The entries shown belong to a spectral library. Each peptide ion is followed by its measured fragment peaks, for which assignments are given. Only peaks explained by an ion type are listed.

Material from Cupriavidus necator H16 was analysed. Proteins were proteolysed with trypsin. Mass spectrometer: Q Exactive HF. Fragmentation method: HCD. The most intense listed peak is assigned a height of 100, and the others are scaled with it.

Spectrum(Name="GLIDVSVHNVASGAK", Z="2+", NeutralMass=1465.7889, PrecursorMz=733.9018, MZ=np.array([110.0717, 129.1024, 130.0865, 143.1180, 147.1130, 171.1131, 201.1235, 218.1504, 268.1656, 275.1721, 284.1960, 286.1759, 362.2027, 392.2079, 399.2240, 433.2409, 485.2591, 534.7936, 592.3090, 646.3497, 648.8500, 783.4108, 882.4797, 969.5109, 1034.5680, 1068.5830, 1183.6058]), rel=np.array([31, 100, 22, 27, 39, 32, 18, 5, 10, 6, 10, 5, 19, 7, 34, 9, 10, 16, 32, 23, 29, 50, 24, 64, 7, 14, 34]), assignment=["imm. H", "y1-H2O", "y1-NH3", "a2", "y1", "b2", "y2-NH3", "y2", "internal VSV-H2O", "y3", "b3", "internal VSV", "y4", "y8²⁺", "b4", "y5", "y10²⁺", "y11²⁺", "y12²⁺", "y7", "y13²⁺", "y8", "y9", "y10", "b10", "y11", "y12"])
P(correct): 99%

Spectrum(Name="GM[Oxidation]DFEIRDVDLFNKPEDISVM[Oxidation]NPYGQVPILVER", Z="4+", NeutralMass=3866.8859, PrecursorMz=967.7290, MZ=np.array([318.1443, 324.2276, 342.1297, 361.1533, 363.7284, 375.1658, 403.2292, 446.2028, 448.1851, 455.2129, 516.3136, 545.2720, 629.3973, 635.8607, 692.8821, 726.4502, 825.5184, 848.9034, 953.5772, 963.4720, 963.7234, 963.9729, 980.4135, 993.5716, 1010.5986, 1019.4636, 1048.1531, 1076.0054, 1079.4813, 1110.5170, 1119.5211, 1130.5115, 1160.0521, 1169.0568, 1173.6658, 1194.5072, 1233.5696, 1242.5742, 1270.7157, 1290.5964, 1291.0874, 1299.5969, 1307.5925, 1384.7605, 1390.6639, 1454.6606, 1504.7078, 1505.7095, 1522.1982, 1522.6967, 1568.7046, 1632.8018, 1696.7987]), rel=np.array([3, 2, 3, 2, 11, 2, 7, 10, 2, 2, 9, 5, 3, 17, 4, 100, 21, 2, 13, 2, 2, 3, 2, 3, 54, 6, 3, 8, 4, 10, 9, 2, 4, 12, 15, 10, 2, 11, 26, 2, 6, 27, 10, 6, 2, 8, 2, 2, 2, 4, 7, 2, 4]), assignment=["internal PYG", "internal PIL", "internal PED", "internal VM[Oxidation]N", "y6²⁺", "internal NPY", "y3", "internal PYGQ", "internal SVM[Oxidation]N", "internal PEDI", "y4", "internal PYGQV", "y5", "y11²⁺", "y12²⁺", "y6", "y7", "b14²⁺", "y8", "parent-NH3⁴⁺", "parent-NH3⁴⁺ iso1", "parent-NH3⁴⁺ iso2", "b8", "y9-NH3", "y9", "b17²⁺", "b27³⁺", "b18²⁺", "b9", "b19-H2O²⁺", "b19²⁺", "b10-CH4SO", "b20-H2O²⁺", "b20²⁺", "y10", "b10", "b21-H2O²⁺", "b21²⁺", "y11", "b22-H2O²⁺", "b22-NH3²⁺", "b22²⁺", "b11", "y12", "b12-CH4SO", "b12", "b13-CH4SO", "b13-CH4SO iso1", "b26²⁺", "b26²⁺ iso1", "b13", "b14-CH4SO", "b14"])
P(correct): 99%

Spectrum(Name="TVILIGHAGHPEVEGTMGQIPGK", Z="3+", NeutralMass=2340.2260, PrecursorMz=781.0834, MZ=np.array([173.1288, 186.1242, 199.1078, 199.1806, 201.1237, 204.1346, 227.1025, 227.1752, 283.1768, 301.1871, 314.2075, 326.1710, 414.2708, 427.2914, 599.3522, 671.8390, 714.3756, 797.4231, 797.9254, 806.4325, 864.4194, 872.9246, 888.4588, 901.4335, 957.9772, 964.4866, 971.5789, 999.5742, 1014.5203, 1017.5101, 1021.0356, 1071.0642, 1116.5876, 1342.6750]), rel=np.array([58, 3, 3, 8, 53, 14, 3, 8, 3, 100, 36, 3, 8, 15, 6, 7, 7, 3, 3, 6, 7, 8, 8, 35, 22, 16, 3, 17, 16, 12, 3, 13, 12, 16]), assignment=["a2", "y2-H2O", "internal PE-CO", "internal IL-CO", "b2", "y2", "internal PE", "internal IL", "y3-H2O", "y3", "b3", "internal PEV", "y4", "b4", "y6", "y13²⁺", "y21³⁺", "b16-H2O²⁺", "b16-H2O²⁺ iso1", "b16²⁺", "y17-NH3²⁺", "y17²⁺", "y9", "y18²⁺", "y19²⁺", "b19²⁺", "a10", "b10", "y20²⁺", "y10", "b20²⁺", "y21²⁺", "y11", "y13"])
P(correct): 99%